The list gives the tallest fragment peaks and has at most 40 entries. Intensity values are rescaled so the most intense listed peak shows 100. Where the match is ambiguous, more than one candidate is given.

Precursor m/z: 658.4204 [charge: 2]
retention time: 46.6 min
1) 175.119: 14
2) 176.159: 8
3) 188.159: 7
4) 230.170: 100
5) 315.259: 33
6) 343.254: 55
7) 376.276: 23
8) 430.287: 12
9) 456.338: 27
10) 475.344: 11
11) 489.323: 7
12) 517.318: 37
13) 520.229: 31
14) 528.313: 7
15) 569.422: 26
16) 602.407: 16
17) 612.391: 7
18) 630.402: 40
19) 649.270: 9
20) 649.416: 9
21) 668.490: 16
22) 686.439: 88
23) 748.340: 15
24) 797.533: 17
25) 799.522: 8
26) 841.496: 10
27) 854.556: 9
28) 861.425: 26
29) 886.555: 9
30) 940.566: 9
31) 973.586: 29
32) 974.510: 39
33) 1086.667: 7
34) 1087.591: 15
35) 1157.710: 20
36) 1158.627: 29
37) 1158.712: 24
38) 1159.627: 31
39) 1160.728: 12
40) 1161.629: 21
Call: (tmt)-ISSLPNVK(tmt)
How sure: high
Calculated monoisotopic mass: 1314.8277 Da
Mass error: -1.1 ppm
Matched intensity: 55%
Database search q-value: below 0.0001
Neutral mass: 1314.826 Da
Order not shown by the fragments: P5-N6
Fragment ions: 230.17 (tag ion); 315.26 (a1); 343.25 (b1); 376.28 (y1); 430.29 (b2); 475.34 (y2); 489.32 (a3); 517.32 (b3); 602.41 (a4); 612.39 (b4-18); 630.40 (b4); 649.42 (parent-18(2+)); 686.44 (y4); 799.52 (y5); 841.50 (b6); 886.56 (y6); 940.57 (b7); 973.59 (y7)
Another precursor seems to contribute: (tmt)-LIIVEGC(cam)QR (2+), giving 175.12 (y1); 456.34 (b2); 520.23 (y4); 569.42 (b3); 649.27 (y5); 668.49 (b4); 748.34 (y6); 797.53 (b5); 854.56 (b6); 861.43 (y7); 974.51 (y8)

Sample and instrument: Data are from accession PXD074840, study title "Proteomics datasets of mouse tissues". Sample from Mus musculus. Proteins were digested with trypsin. Fragmentation was carried out by HCD, with Orbitrap Exploris 240 as the instrument.